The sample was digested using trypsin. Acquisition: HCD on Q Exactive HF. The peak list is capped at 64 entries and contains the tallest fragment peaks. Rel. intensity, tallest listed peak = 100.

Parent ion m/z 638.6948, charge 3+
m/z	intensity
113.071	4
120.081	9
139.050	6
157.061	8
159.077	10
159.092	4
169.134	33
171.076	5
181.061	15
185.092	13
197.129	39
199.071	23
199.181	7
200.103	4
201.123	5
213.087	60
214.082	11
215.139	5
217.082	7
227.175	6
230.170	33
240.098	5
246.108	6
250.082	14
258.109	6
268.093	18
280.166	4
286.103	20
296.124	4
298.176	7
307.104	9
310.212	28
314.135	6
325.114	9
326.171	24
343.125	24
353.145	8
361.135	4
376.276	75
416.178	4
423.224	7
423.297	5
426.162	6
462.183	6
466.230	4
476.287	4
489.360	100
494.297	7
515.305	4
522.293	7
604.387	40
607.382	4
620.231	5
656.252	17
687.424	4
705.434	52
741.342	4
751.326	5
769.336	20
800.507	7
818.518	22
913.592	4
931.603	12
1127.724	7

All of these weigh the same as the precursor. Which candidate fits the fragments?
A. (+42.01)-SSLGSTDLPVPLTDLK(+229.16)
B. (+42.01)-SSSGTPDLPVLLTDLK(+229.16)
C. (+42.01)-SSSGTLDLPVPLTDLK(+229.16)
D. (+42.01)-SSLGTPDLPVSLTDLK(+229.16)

B, i.e. (+42.01)-SSSGTPDLPVLLTDLK(+229.16). Number of matched b and y ions: 6 for A, 10 for B, 8 for C and 6 for D.

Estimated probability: 0.99
Fragment assignments: 376.28 y1, 489.36 y2, 604.39 y3, 705.43 y4, 818.52 y5, 931.60 y6, 1127.72 y8, 217.08 b2, 361.14 b4, 462.18 b5, 687.42 y4-H2O, 800.51 y5-H2O, 913.59 y6-H2O, 199.07 b2-H2O, 286.10 b3-H2O, 343.13 b4-H2O, 656.25 b7-H2O, 769.34 b8-H2O, 159.08 internal GT, 169.13 internal PV-CO, 185.09 internal PD-CO, 197.13 internal PV, 199.18 internal LL-CO, 213.09 internal PD, 215.14 internal LT, 227.18 internal LL, 246.11 internal SGT, 296.12 internal TPD-H2O, 310.21 internal LPV, 314.14 internal TPD, 326.17 internal PDL, 423.22 internal PDLP, 423.30 internal LPVL, 522.29 internal PDLPV, 230.17 cleaved tag